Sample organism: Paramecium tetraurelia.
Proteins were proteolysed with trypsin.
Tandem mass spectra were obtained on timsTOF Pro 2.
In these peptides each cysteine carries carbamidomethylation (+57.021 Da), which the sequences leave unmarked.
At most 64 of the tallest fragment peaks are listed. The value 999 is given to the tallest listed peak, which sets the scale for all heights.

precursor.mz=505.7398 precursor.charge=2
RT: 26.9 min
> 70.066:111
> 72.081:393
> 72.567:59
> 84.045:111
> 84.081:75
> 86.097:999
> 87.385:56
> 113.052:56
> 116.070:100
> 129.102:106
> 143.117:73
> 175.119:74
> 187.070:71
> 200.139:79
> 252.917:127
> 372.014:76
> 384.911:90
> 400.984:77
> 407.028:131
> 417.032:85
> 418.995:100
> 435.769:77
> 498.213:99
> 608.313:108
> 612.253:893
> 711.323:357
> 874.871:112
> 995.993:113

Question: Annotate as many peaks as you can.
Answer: imm(L/I) at 86.097, y4 at 612.253, imm(V) at 72.081, y5 at 711.323, imm(E-H2O) at 84.045, y3 at 498.213, y1 at 175.119, b2 at 187.070

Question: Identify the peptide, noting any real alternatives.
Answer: EGIVNYCR - 0.99

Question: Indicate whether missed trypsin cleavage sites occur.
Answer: There are none.

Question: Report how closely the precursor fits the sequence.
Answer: By calculation the m/z is 505.7398, which means an error of -0.1 ppm.